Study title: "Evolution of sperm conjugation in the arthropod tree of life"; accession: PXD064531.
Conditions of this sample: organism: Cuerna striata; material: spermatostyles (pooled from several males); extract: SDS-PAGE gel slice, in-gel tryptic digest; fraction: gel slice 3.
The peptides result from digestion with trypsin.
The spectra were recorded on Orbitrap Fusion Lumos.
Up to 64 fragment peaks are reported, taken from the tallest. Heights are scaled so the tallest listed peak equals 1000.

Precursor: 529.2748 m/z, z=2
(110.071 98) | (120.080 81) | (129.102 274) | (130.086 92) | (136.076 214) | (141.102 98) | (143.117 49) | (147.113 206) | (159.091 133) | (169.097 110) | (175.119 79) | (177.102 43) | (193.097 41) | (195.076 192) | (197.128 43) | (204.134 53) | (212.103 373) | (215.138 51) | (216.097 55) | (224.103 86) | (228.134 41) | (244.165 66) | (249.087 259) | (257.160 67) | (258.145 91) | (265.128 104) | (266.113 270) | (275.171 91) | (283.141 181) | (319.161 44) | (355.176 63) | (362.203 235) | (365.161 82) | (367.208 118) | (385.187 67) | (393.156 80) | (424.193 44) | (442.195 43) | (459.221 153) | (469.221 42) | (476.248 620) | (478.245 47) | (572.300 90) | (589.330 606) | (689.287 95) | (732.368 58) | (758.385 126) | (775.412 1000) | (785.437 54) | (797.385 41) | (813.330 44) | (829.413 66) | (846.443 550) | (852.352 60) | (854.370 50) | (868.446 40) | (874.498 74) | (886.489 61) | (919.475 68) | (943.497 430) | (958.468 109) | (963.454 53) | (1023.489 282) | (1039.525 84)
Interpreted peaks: 129.102 y1-H2O, 130.086 y1-NH3, 141.102 int PA-CO, 147.113 y1, 159.091 imm. W, 169.097 int PA, 195.076 b2-NH3, 212.103 b2, 216.097 int SQ, 228.134 int LN, 257.160 y2-H2O, 258.145 y2-NH3, 265.128 b3-H2O, 266.113 b3-NH3, 275.171 y2, 283.141 b3, 355.176 int PAW, 362.203 y3, 459.221 y4-NH3, 469.221 b4, 476.248 y4, 572.300 y5-NH3, 589.330 y5, 758.385 y6-NH3, 775.412 y6, 829.413 y7-NH3, 846.443 y7, 943.497 y8
Rank 1: NPAWLNSQK [0.99]
Chemical formula: C47H72N14O14; Calculated mass: 1056.5352 Da; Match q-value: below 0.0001; Order not fixed by the main ion series: none